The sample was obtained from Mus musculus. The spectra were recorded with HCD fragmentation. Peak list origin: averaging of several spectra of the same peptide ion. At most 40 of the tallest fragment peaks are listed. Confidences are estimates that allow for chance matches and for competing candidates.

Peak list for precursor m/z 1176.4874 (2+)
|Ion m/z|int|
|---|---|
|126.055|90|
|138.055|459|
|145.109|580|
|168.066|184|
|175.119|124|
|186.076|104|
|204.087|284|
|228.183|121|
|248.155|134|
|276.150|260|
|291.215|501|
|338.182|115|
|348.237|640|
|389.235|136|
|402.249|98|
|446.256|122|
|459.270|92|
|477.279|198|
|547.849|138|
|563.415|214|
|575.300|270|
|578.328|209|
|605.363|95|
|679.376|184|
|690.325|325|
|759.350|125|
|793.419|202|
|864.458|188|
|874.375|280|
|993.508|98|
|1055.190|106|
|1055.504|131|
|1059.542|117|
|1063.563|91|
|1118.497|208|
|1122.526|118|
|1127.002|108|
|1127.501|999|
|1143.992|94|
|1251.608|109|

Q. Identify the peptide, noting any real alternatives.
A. [+144.1021]-MLGEDS[+79.9663]DEEEEANTTEGK[+144.1021] 0.99

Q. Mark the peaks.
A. 145.109: intact tag, 248.155: a1, 276.150: b1, 291.215: y1, 348.237: y2, 389.235: b2, 446.256: b3, 459.270: y3-H2O, 477.279: y3, 575.300: b4, 578.328: y4, 679.376: y5, 690.325: b5, 759.350: b6-H3PO4, 793.419: y6, 864.458: y7, 874.375: b7-H3PO4, 993.508: y8, 1127.501: p-H3PO4(2+)

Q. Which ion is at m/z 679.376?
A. Ion y5 is the peak at m/z 679.376: the last 5 residues (TTEGK), charge 1+.